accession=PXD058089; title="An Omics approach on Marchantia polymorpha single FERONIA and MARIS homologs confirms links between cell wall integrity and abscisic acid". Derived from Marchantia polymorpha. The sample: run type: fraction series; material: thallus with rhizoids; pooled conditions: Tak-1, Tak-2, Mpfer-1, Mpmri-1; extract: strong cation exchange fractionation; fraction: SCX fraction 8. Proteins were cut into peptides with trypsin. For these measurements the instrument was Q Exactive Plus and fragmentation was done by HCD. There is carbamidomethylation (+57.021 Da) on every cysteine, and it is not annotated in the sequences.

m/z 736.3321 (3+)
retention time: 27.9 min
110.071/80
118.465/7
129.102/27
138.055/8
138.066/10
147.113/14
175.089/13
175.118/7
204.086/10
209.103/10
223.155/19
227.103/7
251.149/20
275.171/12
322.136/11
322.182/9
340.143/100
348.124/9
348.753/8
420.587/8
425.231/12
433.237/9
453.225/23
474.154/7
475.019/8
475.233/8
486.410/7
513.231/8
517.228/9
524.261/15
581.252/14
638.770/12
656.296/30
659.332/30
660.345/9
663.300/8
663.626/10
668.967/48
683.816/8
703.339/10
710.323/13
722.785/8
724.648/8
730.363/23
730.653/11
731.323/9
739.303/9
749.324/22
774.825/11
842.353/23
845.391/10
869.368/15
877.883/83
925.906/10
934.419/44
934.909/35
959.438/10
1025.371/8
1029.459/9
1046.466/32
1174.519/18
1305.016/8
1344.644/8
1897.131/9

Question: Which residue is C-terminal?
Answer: It is lysine (K).

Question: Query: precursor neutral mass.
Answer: That works out to 2205.974 Da: (m/z − 1.00728) × 3.

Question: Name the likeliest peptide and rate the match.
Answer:
1) MAHIAAN[+0.9840]GEHQSNDAPESAGAK 0.98

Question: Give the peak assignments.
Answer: 147.113 is y1+; 275.171 is y3+; 433.237 is y5+; 659.332 is y7+; 730.363 is y8+; 845.391 is y9+; 959.438 is y10+; 1046.466 is y11+; 1174.519 is y12+; 656.296 is y13++; 749.324 is y15++; 842.353 is y17++; 877.883 is y18++; 934.419 is y19++; 668.967 is y20+++; 340.143 is b3+; 453.225 is b4+; 524.261 is b5+; 710.323 is b7+; 517.228 is b10++; 581.252 is b11++; 739.303 is b14++; 774.825 is b15++; 129.102 is y1-H2O+; 1029.459 is y11-NH3+; 869.368 is y18-NH3++; 925.906 is y19-NH3++; 322.136 is b3-H2O+; 175.089 is a2+; 425.231 is a4+; 730.653 is parent-NH3+++; 209.103 is int. AH; 223.155 is int. HI-CO; 227.103 is int. PE; 251.149 is int. HI; 110.071 is immonium H